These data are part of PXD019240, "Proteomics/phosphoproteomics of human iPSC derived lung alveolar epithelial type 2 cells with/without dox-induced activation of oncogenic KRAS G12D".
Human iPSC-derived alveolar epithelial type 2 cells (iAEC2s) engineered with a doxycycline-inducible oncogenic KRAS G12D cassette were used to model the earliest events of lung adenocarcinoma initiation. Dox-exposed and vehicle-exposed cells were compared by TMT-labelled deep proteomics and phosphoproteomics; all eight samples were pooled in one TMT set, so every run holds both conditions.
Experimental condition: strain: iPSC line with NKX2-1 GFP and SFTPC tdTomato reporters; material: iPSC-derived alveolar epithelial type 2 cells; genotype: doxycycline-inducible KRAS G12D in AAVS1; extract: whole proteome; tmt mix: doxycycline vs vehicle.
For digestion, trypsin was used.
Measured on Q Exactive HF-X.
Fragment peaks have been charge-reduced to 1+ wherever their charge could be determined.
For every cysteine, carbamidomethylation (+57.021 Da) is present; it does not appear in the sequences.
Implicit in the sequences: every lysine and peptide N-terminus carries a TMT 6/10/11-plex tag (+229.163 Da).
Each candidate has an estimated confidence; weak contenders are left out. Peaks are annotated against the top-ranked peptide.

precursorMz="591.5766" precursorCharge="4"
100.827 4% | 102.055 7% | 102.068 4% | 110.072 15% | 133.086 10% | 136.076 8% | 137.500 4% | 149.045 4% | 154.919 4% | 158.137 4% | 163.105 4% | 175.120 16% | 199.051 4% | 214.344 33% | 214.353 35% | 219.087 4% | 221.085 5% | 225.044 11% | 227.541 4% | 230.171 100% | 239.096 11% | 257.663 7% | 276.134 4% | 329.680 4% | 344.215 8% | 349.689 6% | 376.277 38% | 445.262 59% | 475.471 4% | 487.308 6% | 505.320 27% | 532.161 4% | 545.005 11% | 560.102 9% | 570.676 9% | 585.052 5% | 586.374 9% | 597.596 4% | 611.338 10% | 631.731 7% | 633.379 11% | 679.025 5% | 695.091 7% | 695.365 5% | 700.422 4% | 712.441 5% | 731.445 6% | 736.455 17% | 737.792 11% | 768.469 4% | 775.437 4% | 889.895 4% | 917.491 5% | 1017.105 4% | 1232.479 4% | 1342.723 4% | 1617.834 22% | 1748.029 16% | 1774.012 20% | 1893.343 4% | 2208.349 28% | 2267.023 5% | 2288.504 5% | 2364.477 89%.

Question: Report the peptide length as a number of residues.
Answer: Number of residues: 14.

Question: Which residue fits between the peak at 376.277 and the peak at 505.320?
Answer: The gap amounts to 129.043; the matching residue is glutamate (E) at residue mass 129.043.

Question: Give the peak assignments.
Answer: {"230.171": "intact tag", "445.262": "b2", "376.277": "y1", "505.320": "y2", "1617.834": "b10", "633.379": "y3", "586.374": "int(KLD)", "344.215": "b1", "102.055": "immonium E", "487.308": "y2-H2O", "695.365": "b8++", "700.422": "int(NKLD)"}

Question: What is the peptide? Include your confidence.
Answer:
1. NTPCSENKLDIQEK - 0.99

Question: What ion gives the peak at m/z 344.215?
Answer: m/z 344.215, ion b1, the first residue (N), charge 1+.

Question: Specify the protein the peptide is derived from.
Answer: ATP-dependent DNA/RNA helicase DHX36 (DHX36, Q9H2U1), residues 132 to 145.

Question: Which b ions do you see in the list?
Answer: b1, b2, b8 and b10.